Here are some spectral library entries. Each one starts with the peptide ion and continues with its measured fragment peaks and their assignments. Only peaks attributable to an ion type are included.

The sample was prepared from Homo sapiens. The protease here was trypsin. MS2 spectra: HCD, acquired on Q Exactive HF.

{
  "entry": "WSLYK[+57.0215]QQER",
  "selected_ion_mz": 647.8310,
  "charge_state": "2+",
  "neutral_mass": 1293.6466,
  "peaks": [[101.07,166,"immonium Q"],[102.06,97,"immonium E"],[112.09,66,"immonium R-NH3"],[136.08,491,"immonium Y"],[157.11,50,"y1-H2O"],[158.09,56,"y1-NH3"],[159.09,684,"immonium W"],[173.13,185,"int(SL-CO)"],[175.12,1000,"y1"],[201.12,87,"int(SL)"],[246.12,93,"a2"],[256.11,253,"b2-H2O"],[274.12,324,"b2"],[304.16,141,"y2"],[369.19,159,"b3-H2O"],[373.20,167,"y5++"],[432.22,227,"y3"],[454.73,209,"y6++"],[511.27,351,"y7++"],[543.26,73,"y4-NH3"],[554.79,332,"y8++"],[560.28,604,"y4"],[745.40,557,"y5"],[908.46,741,"y6"],[1021.54,357,"y7"],[1108.58,350,"y8"]]
}
How sure: strong, 90%